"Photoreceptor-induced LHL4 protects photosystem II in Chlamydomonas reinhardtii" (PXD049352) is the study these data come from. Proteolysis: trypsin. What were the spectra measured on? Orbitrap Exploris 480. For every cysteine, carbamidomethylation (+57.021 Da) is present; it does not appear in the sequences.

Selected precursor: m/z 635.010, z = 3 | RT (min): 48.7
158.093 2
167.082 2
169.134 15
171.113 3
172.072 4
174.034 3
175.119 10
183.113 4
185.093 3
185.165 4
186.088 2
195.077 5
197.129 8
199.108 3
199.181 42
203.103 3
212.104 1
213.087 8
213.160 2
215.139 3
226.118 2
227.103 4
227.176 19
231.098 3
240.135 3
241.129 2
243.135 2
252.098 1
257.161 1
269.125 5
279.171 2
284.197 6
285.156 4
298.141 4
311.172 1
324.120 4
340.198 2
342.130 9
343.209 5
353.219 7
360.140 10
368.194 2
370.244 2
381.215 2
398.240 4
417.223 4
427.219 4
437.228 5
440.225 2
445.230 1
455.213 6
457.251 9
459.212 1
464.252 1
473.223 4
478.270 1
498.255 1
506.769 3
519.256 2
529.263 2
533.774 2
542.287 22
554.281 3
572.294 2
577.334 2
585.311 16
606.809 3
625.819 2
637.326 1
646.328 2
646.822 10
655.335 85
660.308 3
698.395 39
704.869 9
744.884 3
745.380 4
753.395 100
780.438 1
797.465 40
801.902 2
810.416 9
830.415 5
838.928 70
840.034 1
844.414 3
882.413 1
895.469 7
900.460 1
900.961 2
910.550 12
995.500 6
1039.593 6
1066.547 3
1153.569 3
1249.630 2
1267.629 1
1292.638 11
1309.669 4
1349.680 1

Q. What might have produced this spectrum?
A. LLGNPVPEAPVRNEQNR
Assignment confidence: 99%

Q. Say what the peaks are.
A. 753.395 y13++ | 655.335 y11++ | 838.928 y15++ | 199.181 a2 | 542.287 y9++ | 227.176 b2 | 169.134 PV-CO internal | 1292.638 y11-NH3 | 175.119 y1 | 646.822 y11-NH3++ | 704.869 y12++ | 810.416 y14++ | 197.129 PV internal | 895.469 y16++ | 995.500 y8-NH3 | 284.197 b3 | 269.125 GNP internal | 830.415 y15-NH3++ | 285.156 LGN internal | 398.240 b4 | 1309.669 y11 | 172.072 GN internal | 298.141 PEA internal | 745.380 y13-NH3++ M+1 | 417.223 y3 | 227.103 PE internal | 1066.547 y9-NH3 | 744.884 y13-NH3++ | 171.113 LG internal | 506.769 y8++ | 199.108 PE-CO internal | 660.308 y5 | 606.809 y10++ | 370.244 a4 | 646.328 y11-H2O++ | 533.774 y9-NH3++ | 158.093 y1-NH3 | 381.215 b4-NH3 | 368.194 GNPV internal | 801.902 y14-NH3++ | 577.334 b6-NH3 | 212.104 NP internal | 498.255 y8-NH3++ | 478.270 b5-NH3 | 311.172 NPV internal

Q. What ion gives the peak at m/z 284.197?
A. The peak at m/z 284.197 belongs to b3, i.e. the first 3 residues (LLG), charge 1+.

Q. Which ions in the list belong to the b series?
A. b2, b3 and b4.

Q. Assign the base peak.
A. That peak, m/z 753.395, is y13++: the last 13 residues (PVPEAPVRNEQNR), charge 2+.